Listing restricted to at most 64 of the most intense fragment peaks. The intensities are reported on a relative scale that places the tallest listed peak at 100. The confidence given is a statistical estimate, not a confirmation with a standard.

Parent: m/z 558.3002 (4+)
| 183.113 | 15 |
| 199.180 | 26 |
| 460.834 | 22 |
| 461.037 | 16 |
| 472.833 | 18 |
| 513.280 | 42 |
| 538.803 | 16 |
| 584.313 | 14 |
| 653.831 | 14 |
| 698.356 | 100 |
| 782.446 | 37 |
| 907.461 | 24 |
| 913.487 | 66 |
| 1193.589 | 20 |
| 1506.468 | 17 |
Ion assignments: 513.280 (b4); 584.313 (b5); 653.831 (y12++); 698.356 (b6); 907.461 (y8); 1193.589 (y11)
ID: RIENANILIANTGMDTDKIK
Match probability: 90%
Competing matches: none close
Modifications: none; Calculated mass: 2229.1787 Da; Precursor error: -3.1 ppm; Bonds covered: 6 of 19; Protein: T-complex protein 1 subunit beta (cct2.S, Q8AVB7); Location: 231-250; Species: Xenopus laevis; Order not fixed by the main ion series: R1-N4, A10-T12, G13-K20

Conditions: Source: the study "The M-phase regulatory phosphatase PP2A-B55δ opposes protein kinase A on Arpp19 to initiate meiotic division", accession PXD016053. Organism of origin: Xenopus laevis. Cleaved with trypsin. Data were collected on Q Exactive Plus.